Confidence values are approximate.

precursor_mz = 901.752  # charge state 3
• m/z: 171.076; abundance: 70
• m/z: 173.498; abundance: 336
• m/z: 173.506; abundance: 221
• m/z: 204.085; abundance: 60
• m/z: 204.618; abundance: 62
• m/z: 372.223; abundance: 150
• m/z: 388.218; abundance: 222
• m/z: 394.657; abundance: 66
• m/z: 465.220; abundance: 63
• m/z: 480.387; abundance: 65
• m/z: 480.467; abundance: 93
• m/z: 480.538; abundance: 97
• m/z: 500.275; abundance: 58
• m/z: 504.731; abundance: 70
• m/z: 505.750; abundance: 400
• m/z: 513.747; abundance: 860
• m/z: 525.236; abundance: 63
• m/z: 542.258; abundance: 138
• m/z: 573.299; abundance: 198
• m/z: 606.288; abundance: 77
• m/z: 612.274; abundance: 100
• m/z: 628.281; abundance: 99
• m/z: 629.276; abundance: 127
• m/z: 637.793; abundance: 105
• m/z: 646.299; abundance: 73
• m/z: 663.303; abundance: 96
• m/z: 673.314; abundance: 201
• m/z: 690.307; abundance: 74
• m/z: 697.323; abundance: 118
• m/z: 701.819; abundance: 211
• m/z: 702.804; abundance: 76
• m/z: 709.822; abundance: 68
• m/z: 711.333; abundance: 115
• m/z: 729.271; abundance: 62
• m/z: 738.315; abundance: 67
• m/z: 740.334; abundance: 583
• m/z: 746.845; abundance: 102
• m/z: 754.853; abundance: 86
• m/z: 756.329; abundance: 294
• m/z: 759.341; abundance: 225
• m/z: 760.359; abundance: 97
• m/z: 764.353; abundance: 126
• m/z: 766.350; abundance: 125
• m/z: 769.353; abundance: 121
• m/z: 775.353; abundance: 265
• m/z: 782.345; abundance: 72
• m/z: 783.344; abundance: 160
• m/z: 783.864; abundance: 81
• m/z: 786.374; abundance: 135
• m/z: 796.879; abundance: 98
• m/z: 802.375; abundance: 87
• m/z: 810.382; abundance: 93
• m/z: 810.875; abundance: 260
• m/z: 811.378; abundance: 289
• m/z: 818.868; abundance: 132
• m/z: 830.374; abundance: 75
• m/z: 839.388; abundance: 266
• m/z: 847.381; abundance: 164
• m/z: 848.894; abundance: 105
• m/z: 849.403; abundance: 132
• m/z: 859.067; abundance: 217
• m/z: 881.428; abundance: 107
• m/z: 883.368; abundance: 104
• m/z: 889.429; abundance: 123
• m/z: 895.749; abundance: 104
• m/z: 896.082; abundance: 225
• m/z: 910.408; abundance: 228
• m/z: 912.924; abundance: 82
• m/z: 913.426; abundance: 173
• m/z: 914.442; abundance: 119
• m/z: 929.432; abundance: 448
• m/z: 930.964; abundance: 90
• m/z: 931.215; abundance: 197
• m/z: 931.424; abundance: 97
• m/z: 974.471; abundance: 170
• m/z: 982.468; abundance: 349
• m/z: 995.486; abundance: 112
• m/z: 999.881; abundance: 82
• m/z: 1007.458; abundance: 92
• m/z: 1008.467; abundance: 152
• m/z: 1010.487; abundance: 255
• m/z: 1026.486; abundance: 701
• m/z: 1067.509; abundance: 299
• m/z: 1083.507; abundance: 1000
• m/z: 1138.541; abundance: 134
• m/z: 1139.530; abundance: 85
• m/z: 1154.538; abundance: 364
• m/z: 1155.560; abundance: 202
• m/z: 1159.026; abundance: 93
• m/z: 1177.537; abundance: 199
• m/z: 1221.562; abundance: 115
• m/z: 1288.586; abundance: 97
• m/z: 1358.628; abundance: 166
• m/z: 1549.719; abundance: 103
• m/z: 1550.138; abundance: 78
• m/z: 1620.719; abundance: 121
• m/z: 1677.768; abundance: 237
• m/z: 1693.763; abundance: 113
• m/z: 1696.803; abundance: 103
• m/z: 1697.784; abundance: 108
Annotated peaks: 171.076 -> int P[+15.9949]G | 388.218 -> y4 | 465.220 -> y10²⁺ | 513.747 -> y11²⁺ | 542.258 -> y12²⁺ | 573.299 -> y6 | 629.276 -> b14-NH3²⁺ | 637.793 -> b14²⁺ | 673.314 -> b15²⁺ | 701.819 -> b16²⁺ | 738.315 -> b8-H2O | 754.853 -> y17-H2O²⁺ | 756.329 -> b8 | 766.350 -> b17-H2O²⁺ | 775.353 -> b17²⁺ | 783.864 -> y18-NH3²⁺ | 802.375 -> b18-NH3²⁺ | 810.875 -> b18²⁺ | 811.378 -> b18²⁺ iso1 | 830.374 -> b19-H2O²⁺ | 839.388 -> b19²⁺ | 848.894 -> y19²⁺ | 849.403 -> y19²⁺ iso1 | 859.067 -> y28³⁺ | 895.749 -> prec-H2O³⁺ | 896.082 -> prec-NH3³⁺ | 910.408 -> b10 | 929.432 -> y10 | 974.471 -> y22²⁺ | 1007.458 -> b11 | 1008.467 -> b23²⁺ | 1026.486 -> y11 | 1067.509 -> y24²⁺ | 1083.507 -> y12 | 1154.538 -> y13 | 1177.537 -> b13 | 1358.628 -> y15 | 1549.719 -> b17 | 1620.719 -> b18 | 1677.768 -> b19 | 1696.803 -> y19
Top hit: GAP[+15.9949]GDRGEPGPP[+15.9949]GPAGFAGPP[+15.9949]GADGQP[+15.9949]GAK
ID confidence: low, 40%
Could also be: GAPGDRGEP[+15.9949]GPP[+15.9949]GPAGFAGPP[+15.9949]GADGQP[+15.9949]GAK, very low, 30%
Same sequence; the site is what is uncertain.

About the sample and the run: Taxon: Sus scrofa. Recorded for this sample: material: vocal fold; treatment: native (not decellularized). Digestion was done with trypsin. Mass spectrometer used: Orbitrap Fusion.